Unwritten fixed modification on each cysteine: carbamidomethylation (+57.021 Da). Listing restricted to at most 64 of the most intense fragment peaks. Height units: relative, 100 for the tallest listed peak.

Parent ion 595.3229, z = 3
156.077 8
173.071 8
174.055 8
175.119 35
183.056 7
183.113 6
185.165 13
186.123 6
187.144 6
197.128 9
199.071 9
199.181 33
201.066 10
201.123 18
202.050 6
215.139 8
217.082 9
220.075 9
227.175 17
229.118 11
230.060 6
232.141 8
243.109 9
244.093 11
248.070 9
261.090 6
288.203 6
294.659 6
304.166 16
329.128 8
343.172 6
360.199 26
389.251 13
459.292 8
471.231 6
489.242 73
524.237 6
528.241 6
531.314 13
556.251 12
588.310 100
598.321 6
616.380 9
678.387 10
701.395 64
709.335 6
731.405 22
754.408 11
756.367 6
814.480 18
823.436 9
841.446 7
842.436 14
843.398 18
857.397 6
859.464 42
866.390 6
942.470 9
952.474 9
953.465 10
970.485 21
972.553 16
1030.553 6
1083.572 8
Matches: {"LLNQEK(+27.99)SELLVEQGR": "probable"}
Mods: formylation on K6; Precursor mass error: -0.4 ppm; Intensity explained: 59%; Backbone bonds with an ion: 11 of 14; Observed mass: 1782.947 Da
Peak assignments: 175.12 (y_1+), 232.14 (y_2+), 360.20 (y_3+), 489.24 (y_4+), 588.31 (y_5+), 294.66 (y_5++), 701.40 (y_6+), 814.48 (y_7+), 1030.55 (y_9+), 227.18 (b_2+), 598.32 (b_5+), 754.41 (b_6+), 841.45 (b_7+), 970.49 (b_8+), 1083.57 (b_9+), 343.17 (y_3-NH3+), 471.23 (y_4-H2O+), 823.44 (b_7-H2O+), 952.47 (b_8-H2O+), 953.47 (b_8-NH3+), 199.18 (a_2+), 199.07 (internal SE-H2O), 201.12 (internal VE-CO), 217.08 (internal SE), 229.12 (internal VE), 243.11 (internal NQ), 528.24 (internal NQEK(+27.99))

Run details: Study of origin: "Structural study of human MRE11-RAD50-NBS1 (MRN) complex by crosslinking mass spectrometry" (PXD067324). The sample was sourced from Homo sapiens. Sample details: material: purified recombinant MRN complex with ATM and DNA; strain: Expi293F (expression host); treatment: BS3 crosslinking with 80 bp dsDNA, ATP and ATM; extract: in-gel trypsin digest. Cleavage enzyme: trypsin. Data acquired on Orbitrap Exploris 480. Multiply charged fragments may be listed at their singly charged m/z, since the data were charge-deconvoluted.